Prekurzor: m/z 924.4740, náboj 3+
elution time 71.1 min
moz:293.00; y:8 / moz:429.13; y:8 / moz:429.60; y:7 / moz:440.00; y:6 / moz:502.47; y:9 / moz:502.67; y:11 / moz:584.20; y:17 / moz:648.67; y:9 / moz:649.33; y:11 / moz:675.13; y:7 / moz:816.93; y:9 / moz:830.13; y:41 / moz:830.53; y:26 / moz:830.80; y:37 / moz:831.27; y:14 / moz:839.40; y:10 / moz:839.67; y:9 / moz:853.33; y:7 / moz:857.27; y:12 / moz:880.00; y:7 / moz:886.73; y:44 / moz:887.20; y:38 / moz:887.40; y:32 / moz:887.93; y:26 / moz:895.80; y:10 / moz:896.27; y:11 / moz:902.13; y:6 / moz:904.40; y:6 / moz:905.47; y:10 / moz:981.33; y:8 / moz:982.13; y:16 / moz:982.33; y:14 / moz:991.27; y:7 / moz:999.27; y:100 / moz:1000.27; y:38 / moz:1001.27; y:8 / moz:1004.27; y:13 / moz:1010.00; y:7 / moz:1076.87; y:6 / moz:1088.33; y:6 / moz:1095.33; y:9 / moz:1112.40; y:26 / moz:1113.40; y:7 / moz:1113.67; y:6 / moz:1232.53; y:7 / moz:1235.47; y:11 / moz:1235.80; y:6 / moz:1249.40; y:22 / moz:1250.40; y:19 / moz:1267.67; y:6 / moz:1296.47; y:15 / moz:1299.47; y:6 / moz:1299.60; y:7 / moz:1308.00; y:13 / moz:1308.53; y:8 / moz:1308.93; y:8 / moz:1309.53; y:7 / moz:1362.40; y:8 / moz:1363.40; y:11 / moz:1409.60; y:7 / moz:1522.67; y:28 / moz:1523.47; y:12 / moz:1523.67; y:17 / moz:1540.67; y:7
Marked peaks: y5 at 675.13, y7 +NL at 902.13, y8 +P at 999.27, y9 +L at 1112.40, y10 +H at 1249.40, b5 at 857.27, b5^2+ at 429.13, b6 +F at 1004.27, b6^2+ at 502.67, b8 +YE at 1296.47, b8^2+ at 648.67, b9 +I at 1409.60, b10 +L at 1522.67, b11^2+ +H at 830.13, b12^2+ +L at 886.73, b18^2+ at 1235.47, b19^2+ +Q at 1299.47, y8-H2O at 981.33, y8-NH3 at 982.33, y9-NH3 at 1095.33, y10-NH3 at 1232.53, y8 isotope at 1000.27, y9 isotope at 1113.40, y10 isotope at 1250.40
Candidate: (tmtpro)-E(-h2o)QQNAFYEILHLPNLNEEQR [85%]
Mods: a TMTpro tag on the N-terminus and dehydration on E1; Precursor mass error: +0.1 ppm; Intensity explained: 50%; Bonds covered: 11 of 19; From protein: Immunoglobulin G-binding protein A (spa, P38507); Protein's organism: Staphylococcus aureus; Precursor neutral mass: 2770.400 Da; Stretches of unproven order: E1-A5, Y7-E8, N14-L15, N16-E18

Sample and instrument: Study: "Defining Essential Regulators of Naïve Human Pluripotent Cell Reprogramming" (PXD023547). The sample material stems from Homo sapiens. The sample: material: pluripotent stem cell chromatin; extract: anti-PCGF3+5 chromatin immunoprecipitation (RIME). Proteins were digested with trypsin. Tandem mass spectra were obtained on Orbitrap Fusion Lumos by means of CID fragmentation. Expect fragment mass errors of up to 0.5 m/z.